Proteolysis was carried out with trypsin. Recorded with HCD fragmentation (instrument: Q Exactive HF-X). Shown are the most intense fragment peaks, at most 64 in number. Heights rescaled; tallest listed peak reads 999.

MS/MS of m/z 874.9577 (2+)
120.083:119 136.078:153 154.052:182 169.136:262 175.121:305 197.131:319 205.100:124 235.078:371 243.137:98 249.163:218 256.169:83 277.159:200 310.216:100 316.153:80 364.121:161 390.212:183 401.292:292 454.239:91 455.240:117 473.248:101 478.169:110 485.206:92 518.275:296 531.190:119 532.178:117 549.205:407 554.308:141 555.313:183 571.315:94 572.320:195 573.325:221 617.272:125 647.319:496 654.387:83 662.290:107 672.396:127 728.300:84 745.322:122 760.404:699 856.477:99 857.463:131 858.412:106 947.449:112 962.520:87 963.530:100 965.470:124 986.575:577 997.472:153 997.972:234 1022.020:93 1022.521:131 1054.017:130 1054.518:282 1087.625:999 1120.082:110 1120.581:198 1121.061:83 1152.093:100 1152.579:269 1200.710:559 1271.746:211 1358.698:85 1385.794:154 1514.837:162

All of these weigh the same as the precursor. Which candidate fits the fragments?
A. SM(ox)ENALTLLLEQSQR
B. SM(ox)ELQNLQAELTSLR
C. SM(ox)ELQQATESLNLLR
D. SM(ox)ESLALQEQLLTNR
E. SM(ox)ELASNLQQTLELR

A, SM(ox)ENALTLLLEQSQR. Matched fragment ions of the b and y series: 16 for A, 5 for B, 6 for C, 6 for D and 5 for E.

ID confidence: almost certain, 99%
Peak annotations: 175.121 y1 +R | 390.212 y3 +SQ | 518.275 y4 +Q | 647.319 y5 +E | 760.404 y6 +L | 986.575 y8 +LL | 1087.625 y9 +T | 1200.710 y10 +L | 1271.746 y11 +A | 1385.794 y12 +N | 1514.837 y13 +E | 235.078 b2 +SM(ox) | 364.121 b3 +E | 478.169 b4 +N | 549.205 b5 +A | 662.290 b6 +L | 485.206 b5-CH4SO | 531.190 b5-H2O | 532.178 b5-NH3 | 745.322 b7-H2O | 858.412 b8-H2O | 243.137 internal LE